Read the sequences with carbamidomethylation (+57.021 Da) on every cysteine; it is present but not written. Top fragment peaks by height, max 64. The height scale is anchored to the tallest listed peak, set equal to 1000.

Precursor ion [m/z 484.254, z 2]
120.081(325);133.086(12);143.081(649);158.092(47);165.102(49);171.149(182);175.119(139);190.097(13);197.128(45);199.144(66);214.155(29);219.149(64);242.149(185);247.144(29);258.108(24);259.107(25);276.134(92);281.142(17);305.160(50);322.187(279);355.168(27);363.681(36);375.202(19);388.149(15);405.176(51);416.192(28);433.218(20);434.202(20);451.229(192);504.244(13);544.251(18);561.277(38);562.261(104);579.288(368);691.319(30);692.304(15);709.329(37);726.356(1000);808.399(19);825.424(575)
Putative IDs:
#1 QIMEYKR, 0.45
Observed mass: 966.493 Da
Peaks accounted for: y1 175.119, y5 726.356, y5++ 363.681, b2 242.149, y1-NH3 158.092, y5-NH3 709.329, y5-NH3++ 355.168, a2 214.155

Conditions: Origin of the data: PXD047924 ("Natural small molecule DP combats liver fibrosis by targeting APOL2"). The sample originates from Homo sapiens. Cleaved with trypsin. Recorded with HCD fragmentation (instrument: Q Exactive).